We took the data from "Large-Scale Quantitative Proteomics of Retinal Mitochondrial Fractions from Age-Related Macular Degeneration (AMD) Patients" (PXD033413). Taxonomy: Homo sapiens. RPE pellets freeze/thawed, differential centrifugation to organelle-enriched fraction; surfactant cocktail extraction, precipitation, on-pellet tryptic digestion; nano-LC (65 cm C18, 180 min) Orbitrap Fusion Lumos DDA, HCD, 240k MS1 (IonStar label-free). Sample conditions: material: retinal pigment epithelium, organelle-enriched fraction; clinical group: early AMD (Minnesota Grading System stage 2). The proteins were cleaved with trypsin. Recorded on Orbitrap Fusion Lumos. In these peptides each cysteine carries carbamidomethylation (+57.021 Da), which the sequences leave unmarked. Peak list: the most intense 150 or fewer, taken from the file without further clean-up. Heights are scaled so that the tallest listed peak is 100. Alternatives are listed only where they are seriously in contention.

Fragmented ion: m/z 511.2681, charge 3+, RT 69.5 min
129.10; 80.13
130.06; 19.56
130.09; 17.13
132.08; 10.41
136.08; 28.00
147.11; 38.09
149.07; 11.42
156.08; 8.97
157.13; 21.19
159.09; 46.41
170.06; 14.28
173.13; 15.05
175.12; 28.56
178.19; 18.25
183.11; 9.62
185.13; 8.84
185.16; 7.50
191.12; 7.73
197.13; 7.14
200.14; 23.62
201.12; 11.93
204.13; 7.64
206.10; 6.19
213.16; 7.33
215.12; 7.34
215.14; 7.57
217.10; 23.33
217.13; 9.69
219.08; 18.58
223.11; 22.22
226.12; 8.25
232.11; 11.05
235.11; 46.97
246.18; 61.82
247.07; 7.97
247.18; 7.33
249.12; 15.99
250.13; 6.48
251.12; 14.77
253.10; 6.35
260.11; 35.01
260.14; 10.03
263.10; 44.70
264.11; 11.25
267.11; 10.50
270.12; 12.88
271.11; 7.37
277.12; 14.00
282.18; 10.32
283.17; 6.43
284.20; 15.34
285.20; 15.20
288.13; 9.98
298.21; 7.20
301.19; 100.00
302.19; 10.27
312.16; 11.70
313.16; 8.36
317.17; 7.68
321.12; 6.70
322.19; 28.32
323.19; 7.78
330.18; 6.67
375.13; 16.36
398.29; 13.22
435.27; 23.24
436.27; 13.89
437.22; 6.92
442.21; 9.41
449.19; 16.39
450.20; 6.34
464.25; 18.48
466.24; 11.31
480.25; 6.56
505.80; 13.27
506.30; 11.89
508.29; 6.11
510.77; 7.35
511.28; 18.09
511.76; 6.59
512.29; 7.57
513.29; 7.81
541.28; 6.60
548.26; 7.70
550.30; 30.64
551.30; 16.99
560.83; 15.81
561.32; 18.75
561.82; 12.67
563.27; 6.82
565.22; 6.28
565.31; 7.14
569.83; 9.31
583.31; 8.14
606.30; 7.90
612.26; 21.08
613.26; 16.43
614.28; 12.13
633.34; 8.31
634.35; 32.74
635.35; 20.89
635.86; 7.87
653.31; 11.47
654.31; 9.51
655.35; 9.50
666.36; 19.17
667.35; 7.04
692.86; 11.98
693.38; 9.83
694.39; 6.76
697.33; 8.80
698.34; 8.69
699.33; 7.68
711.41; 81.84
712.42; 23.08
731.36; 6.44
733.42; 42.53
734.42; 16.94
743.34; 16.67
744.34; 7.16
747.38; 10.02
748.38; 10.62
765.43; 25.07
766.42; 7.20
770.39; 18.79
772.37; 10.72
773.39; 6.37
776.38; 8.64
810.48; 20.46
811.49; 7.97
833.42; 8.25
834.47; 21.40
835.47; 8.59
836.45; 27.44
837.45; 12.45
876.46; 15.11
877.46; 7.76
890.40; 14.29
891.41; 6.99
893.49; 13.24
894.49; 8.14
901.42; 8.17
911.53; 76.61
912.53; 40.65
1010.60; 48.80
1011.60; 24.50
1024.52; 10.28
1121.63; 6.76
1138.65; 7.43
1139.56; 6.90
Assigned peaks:
mz,ion
129.10,y1-H2O
130.09,y1-NH3
147.11,y1
235.11,a2
246.18,y2
247.18,y2 iso1
263.10,b2
264.11,b2 iso1
312.16,PDV internal
375.13,DMQ internal
466.24,PRPD internal
505.80,y9++
506.30,y9++ iso1
560.83,y10-H2O++
561.32,y10-NH3++
561.82,y10-NH3++ iso1
565.31,PRPDV internal
569.83,y10++
692.86,y12++
711.41,y6
712.42,y6 iso1
810.48,y7
811.49,y7 iso1
911.53,y8
912.53,y8 iso1
1010.60,y9
1011.60,y9 iso1
1121.63,y10-NH3
1138.65,y10
Potential peptides:
1. FDMQVTVPRPDVK - 99%
Mods: none | Chemical formula: C68H110N18O20S | Intensity explained: 32% | Backbone bonds with an ion: 9 of 12 | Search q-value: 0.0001 | Protein's organism: Homo sapiens | Measured neutral mass: 1530.782 Da
Probable co-eluting peptide: WTVGLYPGK (2+), giving y2 204.13, b2 288.13, y3 301.19, y4 464.25, y6 634.35, y7 733.42, y8 834.47